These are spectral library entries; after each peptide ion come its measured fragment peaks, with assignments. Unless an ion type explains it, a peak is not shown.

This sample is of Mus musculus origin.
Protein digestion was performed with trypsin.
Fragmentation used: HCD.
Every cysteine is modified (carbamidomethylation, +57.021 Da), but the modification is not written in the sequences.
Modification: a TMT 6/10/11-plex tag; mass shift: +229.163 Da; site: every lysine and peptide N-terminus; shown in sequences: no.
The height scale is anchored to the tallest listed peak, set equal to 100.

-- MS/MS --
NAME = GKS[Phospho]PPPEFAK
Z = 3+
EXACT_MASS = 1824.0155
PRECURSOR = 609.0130
peak m/z intensidad asignación
1 230.17 70 intact tag
2 357.24 100 b3-H3PO4 2+
3 376.28 25 y1
4 405.77 25 b4-H3PO4 2+
5 447.31 9 y2
6 459.27 11 y6 2+
7 576.35 30 prec-H3PO4 3+
8 594.38 13 y3
9 713.48 16 b3-H3PO4
10 820.48 51 y5
11 917.53 42 y6
12 1014.59 22 y7
ID confidence: 99%

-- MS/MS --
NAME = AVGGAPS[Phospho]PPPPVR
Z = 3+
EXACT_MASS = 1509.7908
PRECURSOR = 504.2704
peak m/z intensidad asignación
1 175.12 20 y1
2 230.17 78 intact tag
3 400.28 14 b2
4 457.30 14 b3
5 468.29 37 y4
6 486.32 10 a4
7 514.32 97 b4
8 557.36 52 a5
9 565.35 100 y5
10 585.36 75 b5
11 662.40 12 y6
ID confidence: 99%

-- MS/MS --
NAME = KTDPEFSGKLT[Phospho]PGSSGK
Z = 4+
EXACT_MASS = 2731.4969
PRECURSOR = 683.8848
peak m/z intensidad asignación
1 120.08 1 imm. F
2 230.17 20 intact tag
3 294.22 2 b1 2+
4 344.74 1 b2 2+
5 376.28 3 y1
6 381.22 1 y6 2+
7 402.26 100 b3 2+
8 433.30 5 y2
9 515.30 5 b5 2+
10 520.33 2 y3
11 560.00 3 b9 3+
12 597.69 3 b10 3+
13 607.36 3 y4
14 646.38 6 y5-H2O
15 659.39 15 prec-H3PO4 4+
16 664.39 4 y5
17 686.42 2 y10-H3PO4 2+
18 729.94 2 y11-H3PO4 2+
19 743.43 3 y6-H2O
20 761.44 23 y6
21 803.51 8 b3
22 839.49 1 b9 2+
23 844.48 3 y7-H3PO4
24 875.48 3 internal PEFSGK
25 916.52 14 y14-H3PO4 2+
26 937.56 2 b11-H3PO4 2+
ID confidence: 98%

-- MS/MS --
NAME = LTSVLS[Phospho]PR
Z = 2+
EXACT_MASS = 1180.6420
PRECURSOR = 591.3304
peak m/z intensidad asignación
1 112.09 5 imm. R-NH3
2 157.11 1 y1-H2O
3 158.09 4 y1-NH3
4 175.12 22 y1
5 230.17 31 intact tag
6 254.16 2 y2-H2O
7 255.15 8 y2-NH3
8 272.17 41 y2
9 315.26 9 a1
10 341.19 4 y3-H3PO4
11 343.25 12 b1
12 416.31 1 a2
13 426.29 1 b2-H2O
14 444.30 7 b2
15 454.28 2 y4-H3PO4
16 503.34 1 a3
17 513.33 4 b3-H2O
18 531.34 20 b3
19 542.34 100 prec-H3PO4 2+
20 553.35 1 y5-H3PO4
21 602.41 8 a4
22 612.39 5 b4-H2O
23 630.40 19 b4
24 640.38 4 y6-H3PO4
25 741.43 10 y7-H3PO4
26 743.49 6 b5
27 812.51 11 b6-H3PO4
ID confidence: 99%

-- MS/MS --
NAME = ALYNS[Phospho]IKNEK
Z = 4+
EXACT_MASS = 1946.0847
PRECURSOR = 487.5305
peak m/z intensidad asignación
1 136.08 68 imm. Y
2 230.17 100 intact tag
3 273.21 6 a1
4 301.21 36 b1
5 376.28 29 y1
6 386.30 17 a2
7 414.29 79 b2
8 505.32 8 y2
9 577.36 36 b3
10 619.36 19 y3
11 636.89 7 y7-H3PO4 2+
12 691.40 15 b4
13 760.42 17 b5-H3PO4
ID confidence: 99%